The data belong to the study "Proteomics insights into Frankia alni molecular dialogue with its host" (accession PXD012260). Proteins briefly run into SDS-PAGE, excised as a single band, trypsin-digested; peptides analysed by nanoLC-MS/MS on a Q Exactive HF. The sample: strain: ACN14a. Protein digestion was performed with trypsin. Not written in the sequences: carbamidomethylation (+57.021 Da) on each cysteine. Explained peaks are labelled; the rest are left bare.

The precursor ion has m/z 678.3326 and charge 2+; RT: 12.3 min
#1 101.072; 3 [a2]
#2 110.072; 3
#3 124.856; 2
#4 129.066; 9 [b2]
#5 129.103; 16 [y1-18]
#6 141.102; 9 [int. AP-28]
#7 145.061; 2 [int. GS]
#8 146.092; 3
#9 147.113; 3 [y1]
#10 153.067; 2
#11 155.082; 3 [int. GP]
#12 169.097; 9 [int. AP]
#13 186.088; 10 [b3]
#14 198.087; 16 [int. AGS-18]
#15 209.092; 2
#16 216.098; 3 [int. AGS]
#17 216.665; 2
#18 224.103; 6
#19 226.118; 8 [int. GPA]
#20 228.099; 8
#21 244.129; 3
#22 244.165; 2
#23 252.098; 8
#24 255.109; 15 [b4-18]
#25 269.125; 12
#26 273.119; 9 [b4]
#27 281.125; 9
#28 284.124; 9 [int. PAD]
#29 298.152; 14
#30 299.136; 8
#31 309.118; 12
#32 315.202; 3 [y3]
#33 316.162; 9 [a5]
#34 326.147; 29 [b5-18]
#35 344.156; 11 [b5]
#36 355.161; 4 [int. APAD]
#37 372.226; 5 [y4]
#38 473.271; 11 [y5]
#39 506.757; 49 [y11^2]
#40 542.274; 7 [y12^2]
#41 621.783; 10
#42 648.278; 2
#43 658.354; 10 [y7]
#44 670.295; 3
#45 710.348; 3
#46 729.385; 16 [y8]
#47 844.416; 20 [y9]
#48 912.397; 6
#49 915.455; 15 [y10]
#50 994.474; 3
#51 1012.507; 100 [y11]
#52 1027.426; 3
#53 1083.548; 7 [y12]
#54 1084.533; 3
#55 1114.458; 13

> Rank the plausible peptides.
GAGSAPADAGQTGPAK
Certainty: 0.99

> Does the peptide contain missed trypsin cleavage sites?
None present.

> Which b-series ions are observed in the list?
b2, b3, b4 and b5.

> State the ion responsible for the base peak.
You are looking at y11 at m/z 1012.507, which corresponds to the last 11 residues (PADAGQTGPAK), charge 1+.